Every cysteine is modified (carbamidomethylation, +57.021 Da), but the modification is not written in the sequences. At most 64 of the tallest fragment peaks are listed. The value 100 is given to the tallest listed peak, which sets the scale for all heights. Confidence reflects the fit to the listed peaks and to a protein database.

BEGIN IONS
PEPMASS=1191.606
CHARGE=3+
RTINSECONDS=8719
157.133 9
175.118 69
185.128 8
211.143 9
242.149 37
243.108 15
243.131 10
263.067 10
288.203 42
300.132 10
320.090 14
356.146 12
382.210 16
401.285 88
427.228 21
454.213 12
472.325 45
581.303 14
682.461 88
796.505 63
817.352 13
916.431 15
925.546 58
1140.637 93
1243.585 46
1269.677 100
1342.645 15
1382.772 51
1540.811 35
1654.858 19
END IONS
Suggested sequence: ALGANPGPMAFSEVFTSLQNGTIESQENPLALIR (confident, 99%)
Share of listed intensity explained: 88%
Backbone bonds with an ion: 17 of 33
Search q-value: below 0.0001
Protein match: TRAP dicarboxylate transporter, DctP subunit, putative (SPO1721, Q5LSP4)
Ions assigned:
  157.13 a2
  175.12 y1
  185.13 b2
  211.14 internal PL
  242.15 b3
  243.11 internal QN
  288.20 y2
  300.13 internal QNG
  401.29 y3
  427.23 b5
  454.21 internal PGPMA
  472.33 y4
  581.30 b7
  682.46 y6
  796.51 y7
  925.55 y8
  1140.64 y10
  1243.59 b13
  1269.68 y11
  1342.65 b14
  1382.77 y12
  1654.86 y15

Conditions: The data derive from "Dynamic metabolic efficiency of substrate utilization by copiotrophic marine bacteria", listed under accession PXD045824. Organisms in this study: Alteromonas macleodii and Ruegeria pomeroyi DSS-3. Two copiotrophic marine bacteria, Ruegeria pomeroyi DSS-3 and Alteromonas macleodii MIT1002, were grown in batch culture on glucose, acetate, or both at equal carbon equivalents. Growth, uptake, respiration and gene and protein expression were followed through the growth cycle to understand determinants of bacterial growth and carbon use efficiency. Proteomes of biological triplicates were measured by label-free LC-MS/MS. Recorded for this sample: strain: DSS-3; material: cells; medium: acetate. Digestion of the proteins employed trypsin. The instrument was Orbitrap Fusion.